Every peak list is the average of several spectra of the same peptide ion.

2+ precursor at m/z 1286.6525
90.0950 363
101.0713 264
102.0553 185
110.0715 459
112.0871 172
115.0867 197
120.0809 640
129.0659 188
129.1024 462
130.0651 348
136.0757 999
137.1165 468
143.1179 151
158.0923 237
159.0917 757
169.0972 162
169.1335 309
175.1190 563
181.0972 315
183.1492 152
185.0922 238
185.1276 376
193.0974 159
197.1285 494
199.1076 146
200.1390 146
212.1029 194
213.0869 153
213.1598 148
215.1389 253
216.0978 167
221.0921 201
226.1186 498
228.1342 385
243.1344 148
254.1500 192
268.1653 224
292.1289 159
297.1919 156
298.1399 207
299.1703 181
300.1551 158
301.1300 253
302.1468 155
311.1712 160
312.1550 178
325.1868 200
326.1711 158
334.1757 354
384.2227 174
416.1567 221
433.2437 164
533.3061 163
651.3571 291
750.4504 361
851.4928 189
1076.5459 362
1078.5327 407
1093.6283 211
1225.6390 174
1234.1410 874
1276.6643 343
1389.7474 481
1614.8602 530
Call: GAINWDLM(cam)PQISIGAAGWTTLGSR [probable, 85%]
Mods: carbamidomethylation on M8; Chemical formula: C114H178N32O34S; Calculated monoisotopic mass: 2571.2904 Da; Intensity explained: 25%; Protein match: Protease 7 (ompT, P09169); Residues: 74-97; Organism: Escherichia coli
Matched peaks: y1 (175.1190), y5 (533.3061), y11 (1076.5459), y13 (1276.6643), y14 (1389.7474), y16 (1614.8602), b2 (129.0659), y1-NH3 (158.0923), y3-NH3 (302.1468), a2 (101.0713), int AIN (299.1703), int NWD (416.1567), immonium R-NH3 (112.0871), immonium W (159.0917)

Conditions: This one is from Escherichia coli. The method of fragmentation was HCD.